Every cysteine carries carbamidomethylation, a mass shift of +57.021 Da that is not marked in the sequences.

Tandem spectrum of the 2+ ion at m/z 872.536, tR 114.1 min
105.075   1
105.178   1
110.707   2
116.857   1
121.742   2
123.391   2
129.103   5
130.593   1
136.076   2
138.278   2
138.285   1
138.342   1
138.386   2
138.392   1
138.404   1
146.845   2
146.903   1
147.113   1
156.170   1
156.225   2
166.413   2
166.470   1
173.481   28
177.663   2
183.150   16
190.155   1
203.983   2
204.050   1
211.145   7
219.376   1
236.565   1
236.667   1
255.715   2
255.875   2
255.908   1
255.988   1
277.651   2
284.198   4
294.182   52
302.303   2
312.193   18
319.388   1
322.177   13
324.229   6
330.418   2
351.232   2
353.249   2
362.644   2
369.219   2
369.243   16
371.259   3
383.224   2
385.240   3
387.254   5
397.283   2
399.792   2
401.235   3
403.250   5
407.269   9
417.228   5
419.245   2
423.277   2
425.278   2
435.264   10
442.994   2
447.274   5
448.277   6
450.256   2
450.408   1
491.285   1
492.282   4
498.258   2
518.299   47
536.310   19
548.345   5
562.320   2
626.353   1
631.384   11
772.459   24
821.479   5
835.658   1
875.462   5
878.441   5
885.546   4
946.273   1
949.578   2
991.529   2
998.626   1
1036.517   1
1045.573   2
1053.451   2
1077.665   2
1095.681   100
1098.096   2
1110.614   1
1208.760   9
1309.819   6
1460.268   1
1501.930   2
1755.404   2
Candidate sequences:
  [Gln->pyro-Glu]-QLPITLPILPIASEKK, 0.99
Formula: C83H142N18O22 | Theoretical neutral mass: 1743.0546 Da | Intensity explained: 66% | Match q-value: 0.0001 | Protein match: ATP synthase gamma chain (atpG, Q72E03) | Residues whose order the peaks leave open: Q1-P3, P10-I11, S13-K15
Peak annotations:
ion	m/z
y1-H2O	129.103
y1	147.113
int(LP-CO)	183.150
int(LP)	211.145
a3	294.182
int(PIT)	312.193
b3	322.177
int(LPI)	324.229
a4	407.269
int(LPIT)	425.278
b4	435.264
y4	491.285
int(PIASE)	498.258
b5-H2O	518.299
b5	536.310
y10 2+	548.345
y5	562.320
int(PIASEK)	626.353
b6-H2O	631.384
y7	772.459
y8	885.546
y9	998.626
y10-H2O	1077.665
y10	1095.681
y11	1208.760
y12	1309.819
y14-H2O	1501.930

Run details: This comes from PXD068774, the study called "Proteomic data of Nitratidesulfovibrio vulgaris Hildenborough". Taxon: Nitratidesulfovibrio vulgaris str. Hildenborough. Conditions of this sample: strain: Hildenborough DSM 644; material: whole cell pellet; treatment: no sulfamethoxazole; dose: 0 µM; medium: hydrogen, acetate, sulfate; time: day 31, late stationary phase; extract: tryptic digest of crude extract. Digested with trypsin. Recorded with HCD fragmentation (instrument: Orbitrap Fusion).